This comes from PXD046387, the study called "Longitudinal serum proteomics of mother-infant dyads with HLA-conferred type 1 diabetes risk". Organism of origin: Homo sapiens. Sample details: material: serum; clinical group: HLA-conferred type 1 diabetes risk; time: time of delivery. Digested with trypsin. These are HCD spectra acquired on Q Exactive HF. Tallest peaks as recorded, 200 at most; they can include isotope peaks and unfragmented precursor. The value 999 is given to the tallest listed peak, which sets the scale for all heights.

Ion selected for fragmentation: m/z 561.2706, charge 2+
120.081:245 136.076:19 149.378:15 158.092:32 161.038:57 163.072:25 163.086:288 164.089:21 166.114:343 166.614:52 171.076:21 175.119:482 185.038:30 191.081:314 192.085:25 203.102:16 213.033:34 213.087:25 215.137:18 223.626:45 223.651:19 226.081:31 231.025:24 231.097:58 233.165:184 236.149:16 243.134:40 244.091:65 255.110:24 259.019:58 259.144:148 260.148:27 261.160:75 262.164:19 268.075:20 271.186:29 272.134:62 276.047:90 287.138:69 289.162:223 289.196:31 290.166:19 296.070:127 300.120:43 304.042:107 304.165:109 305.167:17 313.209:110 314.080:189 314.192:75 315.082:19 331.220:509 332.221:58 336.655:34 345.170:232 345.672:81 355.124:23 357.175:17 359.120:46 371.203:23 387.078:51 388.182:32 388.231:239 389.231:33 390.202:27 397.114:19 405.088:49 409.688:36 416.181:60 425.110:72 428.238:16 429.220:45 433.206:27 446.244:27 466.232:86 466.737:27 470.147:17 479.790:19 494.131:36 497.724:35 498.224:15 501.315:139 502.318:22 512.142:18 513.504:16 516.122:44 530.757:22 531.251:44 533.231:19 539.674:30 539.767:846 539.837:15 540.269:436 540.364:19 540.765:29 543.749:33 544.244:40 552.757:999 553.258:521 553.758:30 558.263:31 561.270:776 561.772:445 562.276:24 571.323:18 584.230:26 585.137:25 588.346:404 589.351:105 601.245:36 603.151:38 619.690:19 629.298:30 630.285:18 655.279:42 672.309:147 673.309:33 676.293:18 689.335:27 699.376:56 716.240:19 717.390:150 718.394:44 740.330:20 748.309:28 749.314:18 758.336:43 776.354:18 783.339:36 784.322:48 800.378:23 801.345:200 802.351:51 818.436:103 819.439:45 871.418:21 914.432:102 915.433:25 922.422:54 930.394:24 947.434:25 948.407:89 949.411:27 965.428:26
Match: [+43.0058]-FLENEDRR
ID confidence: highly likely, 90%
Mods: carbamylation on the N-terminus | Elemental formula: C46H72N16O17 | Calculated mass: 1120.5261 Da | Mass error: +0.5 ppm | Cleavages seen: 6 of 7 | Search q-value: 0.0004 | Protein's organism: Homo sapiens | Order taken from the database: N4-E5
Fragment matches:
* 120.081 = imm F
* 158.092 = y1-NH3
* 163.086 = a1
* 164.089 = a1+i
* 175.119 = y1
* 191.081 = b1
* 192.085 = b1+i
* 215.137 = LE-CO internal
* 226.081 = EN-H2O internal
* 243.134 = LE internal
* 244.091 = EN internal
* 272.134 = DR internal
* 304.165 = b2
* 305.167 = b2+i
* 313.209 = y2-H2O
* 314.192 = y2-NH3
* 331.220 = y2
* 332.221 = y2+i
* 336.655 = y5-NH3²⁺
* 345.170 = y5²⁺
* 345.672 = y5²⁺+i
* 357.175 = LEN internal
* 359.120 = NED internal
* 409.688 = y6²⁺
* 428.238 = y3-H2O
* 429.220 = y3-NH3
* 433.206 = b3
* 446.244 = y3
* 466.232 = y7²⁺
* 466.737 = y7²⁺+i
* 552.757 = prec-NH3²⁺
* 553.258 = prec-NH3²⁺+i
* 553.758 = prec-NH3²⁺+2i
* 558.263 = y4-NH3
* 561.270 = prec²⁺
* 561.772 = prec²⁺+i
* 562.276 = prec²⁺+2i
* 672.309 = y5-NH3
* 673.309 = y5-NH3+i
* 676.293 = b5
* 689.335 = y5
* 801.345 = y6-NH3
* 802.351 = y6-NH3+i
* 914.432 = y7-NH3
* 915.433 = y7-NH3+i
* 930.394 = b7-NH3